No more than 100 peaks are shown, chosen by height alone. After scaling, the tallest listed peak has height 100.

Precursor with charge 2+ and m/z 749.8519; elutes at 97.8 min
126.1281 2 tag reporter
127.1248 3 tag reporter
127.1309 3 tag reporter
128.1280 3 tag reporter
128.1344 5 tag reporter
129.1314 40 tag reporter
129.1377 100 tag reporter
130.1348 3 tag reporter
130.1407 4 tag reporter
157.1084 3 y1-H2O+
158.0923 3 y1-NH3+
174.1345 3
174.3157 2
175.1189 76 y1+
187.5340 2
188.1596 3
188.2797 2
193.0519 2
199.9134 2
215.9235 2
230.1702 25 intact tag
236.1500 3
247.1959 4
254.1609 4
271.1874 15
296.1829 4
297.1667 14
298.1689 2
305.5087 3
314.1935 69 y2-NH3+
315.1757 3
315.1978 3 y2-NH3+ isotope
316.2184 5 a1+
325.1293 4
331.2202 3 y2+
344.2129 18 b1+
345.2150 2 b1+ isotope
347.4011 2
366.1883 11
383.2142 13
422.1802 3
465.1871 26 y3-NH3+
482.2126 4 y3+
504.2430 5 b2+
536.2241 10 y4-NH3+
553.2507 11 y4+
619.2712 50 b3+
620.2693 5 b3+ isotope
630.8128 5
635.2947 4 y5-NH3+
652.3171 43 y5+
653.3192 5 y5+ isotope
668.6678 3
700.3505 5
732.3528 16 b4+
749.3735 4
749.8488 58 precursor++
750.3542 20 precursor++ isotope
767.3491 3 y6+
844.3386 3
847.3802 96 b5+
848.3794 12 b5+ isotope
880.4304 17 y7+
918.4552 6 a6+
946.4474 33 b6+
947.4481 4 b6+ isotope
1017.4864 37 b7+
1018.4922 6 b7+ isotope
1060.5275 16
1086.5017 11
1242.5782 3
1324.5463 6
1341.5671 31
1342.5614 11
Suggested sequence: (+229.16)-NC(+57.02)DLDVAC(+47.98)RR
How sure: 0.90
Close rivals: n/a
Modifications: a TMT 6/10/11-plex tag on the N-terminus, carbamidomethylation on C2 and trioxidation on C8 | Precursor mass error: +1.7 ppm | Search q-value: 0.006 | From protein: Aldehyde dehydrogenase, dimeric NADP-preferring (ALDH3A1, P30838) | Organism: Homo sapiens | Neutral mass: 1497.689 Da | Residues whose order the peaks leave open: none

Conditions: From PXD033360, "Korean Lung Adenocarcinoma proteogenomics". organism=Homo sapiens. Recorded for this sample: material: lung tissue; clinical group: never-smoker lung adenocarcinoma without EGFR or ALK alteration; extract: tryptic peptides, high-pH reversed-phase fraction, global proteome; fraction: 11. The protease here was trypsin. The spectra come from Q Exactive, and fragmentation was by HCD.